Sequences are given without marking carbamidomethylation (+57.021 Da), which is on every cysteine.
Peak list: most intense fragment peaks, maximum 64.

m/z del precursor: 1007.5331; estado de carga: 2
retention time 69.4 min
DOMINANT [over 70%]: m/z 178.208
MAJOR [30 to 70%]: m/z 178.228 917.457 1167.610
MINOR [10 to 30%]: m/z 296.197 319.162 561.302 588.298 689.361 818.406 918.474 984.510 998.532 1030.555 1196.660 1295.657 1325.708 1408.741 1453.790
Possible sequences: {"ININESAK[GG]IIDLYHEK": 0.60}
Observed mass: 2013.052 Da
Assigned peaks:
- y8+, 1030.555
- precursor-H2O++, 998.532
- b8+, 984.510
- y5+, 689.361
- b11+, 1325.708

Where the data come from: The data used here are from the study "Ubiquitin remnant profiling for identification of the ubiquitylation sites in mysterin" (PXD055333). Origin (species): Homo sapiens. Recorded for this sample: strain: HEK293T; material: cells; genotype: mysterin wild type overexpression; extract: K-ε-GG ubiquitin remnant peptide enrichment. The peptides result from digestion with trypsin. The instrument in this experiment was Orbitrap Fusion Lumos; ions were fragmented by HCD.